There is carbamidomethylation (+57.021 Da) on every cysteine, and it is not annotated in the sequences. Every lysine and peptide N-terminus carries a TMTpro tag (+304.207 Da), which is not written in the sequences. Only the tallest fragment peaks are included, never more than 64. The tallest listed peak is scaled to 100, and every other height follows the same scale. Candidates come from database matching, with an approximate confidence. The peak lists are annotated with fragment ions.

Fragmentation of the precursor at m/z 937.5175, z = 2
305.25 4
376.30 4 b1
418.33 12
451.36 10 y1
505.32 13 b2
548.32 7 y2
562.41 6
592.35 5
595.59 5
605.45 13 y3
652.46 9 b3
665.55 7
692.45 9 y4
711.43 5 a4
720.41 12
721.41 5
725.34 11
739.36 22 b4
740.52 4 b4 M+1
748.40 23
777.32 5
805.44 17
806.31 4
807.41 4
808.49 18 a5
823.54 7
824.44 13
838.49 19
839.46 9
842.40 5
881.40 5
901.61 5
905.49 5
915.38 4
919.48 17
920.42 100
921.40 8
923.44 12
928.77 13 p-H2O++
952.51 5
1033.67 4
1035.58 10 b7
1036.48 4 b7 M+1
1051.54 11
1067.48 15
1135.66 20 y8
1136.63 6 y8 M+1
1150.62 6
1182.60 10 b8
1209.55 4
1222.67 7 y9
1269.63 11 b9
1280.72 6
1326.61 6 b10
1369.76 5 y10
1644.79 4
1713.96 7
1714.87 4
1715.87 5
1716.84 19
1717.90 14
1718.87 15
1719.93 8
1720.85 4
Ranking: {"AEFSPAQFSGPK": 0.99}
Theoretical neutral mass: 1873.0231 Da
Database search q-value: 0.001
Species: Homo sapiens
Neutral mass: 1873.020 Da
Order not shown by the fragments: P5-Q7

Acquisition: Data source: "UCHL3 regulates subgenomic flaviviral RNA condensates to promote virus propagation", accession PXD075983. This one is from Homo sapiens. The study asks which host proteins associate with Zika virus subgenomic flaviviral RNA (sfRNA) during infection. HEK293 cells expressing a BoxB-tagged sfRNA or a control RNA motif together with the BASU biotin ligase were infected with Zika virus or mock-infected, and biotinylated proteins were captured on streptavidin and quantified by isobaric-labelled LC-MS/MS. Conditions of this sample: strain: HEK293; material: streptavidin pulldown of cell lysate; extract: biotinylated proteins (BASU proximity labelling, streptavidin enrichment); mixed conditions: ZIKV sfRNA-BoxB or control RNA motif, Zika virus or mock infection. Proteolytic enzyme: trypsin. Tandem mass spectra were obtained on Q Exactive HF by means of CID fragmentation. Expect fragment mass errors of up to 0.5 m/z.